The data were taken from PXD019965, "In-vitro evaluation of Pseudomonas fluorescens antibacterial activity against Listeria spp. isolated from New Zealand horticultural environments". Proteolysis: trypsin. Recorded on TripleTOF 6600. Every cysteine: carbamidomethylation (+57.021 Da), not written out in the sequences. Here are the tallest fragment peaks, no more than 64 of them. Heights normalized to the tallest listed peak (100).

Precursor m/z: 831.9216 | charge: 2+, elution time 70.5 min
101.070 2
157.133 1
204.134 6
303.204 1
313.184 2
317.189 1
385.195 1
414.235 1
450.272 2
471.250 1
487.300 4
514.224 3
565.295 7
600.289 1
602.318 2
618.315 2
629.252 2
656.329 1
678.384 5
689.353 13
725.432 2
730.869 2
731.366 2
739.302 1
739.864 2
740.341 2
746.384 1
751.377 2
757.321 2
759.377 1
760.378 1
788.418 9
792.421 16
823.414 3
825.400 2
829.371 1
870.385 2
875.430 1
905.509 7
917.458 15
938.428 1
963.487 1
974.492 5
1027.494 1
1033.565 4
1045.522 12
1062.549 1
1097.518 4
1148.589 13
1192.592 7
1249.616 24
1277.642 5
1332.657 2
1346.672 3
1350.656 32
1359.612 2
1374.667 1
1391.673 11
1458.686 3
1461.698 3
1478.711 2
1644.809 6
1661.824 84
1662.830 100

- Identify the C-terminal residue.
  Arginine [R].

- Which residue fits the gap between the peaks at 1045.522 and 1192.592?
  The observed gap, 147.070, agrees with the residue mass of phenylalanine (F), 147.068.

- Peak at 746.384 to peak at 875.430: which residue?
  Observed difference: 129.046. Matching residue: glutamate (E). Residue mass: 129.043.

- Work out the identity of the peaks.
  317.189 y3
487.300 y5
602.318 y6
689.353 y7
788.418 y8
917.458 y9
1045.522 y10
1192.592 y11
1249.616 y12
1350.656 y13
1478.711 y14
739.864 y14^2+
313.184 b3
414.235 b4
471.250 b5
618.315 b6
746.384 b7
875.430 b8
974.492 b9
1346.672 b13
1027.494 y10-18
1332.657 y13-18
1461.698 y14-17
730.869 y14-18^2+
731.366 y14-17^2+
157.133 a2
823.414 precursor-17^2+
1662.830 precursor
101.070 Imm-Q

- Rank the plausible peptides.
    AIQTGFQEVSDGLAAR | 99%

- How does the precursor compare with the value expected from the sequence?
  The theoretical value, m/z 831.9259, yields a relative error of -5.2 ppm.

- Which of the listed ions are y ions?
  y3, y5, y6, y7, y8, y9, y10, y11, y12, y13 and y14.

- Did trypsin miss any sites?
  The peptide contains none.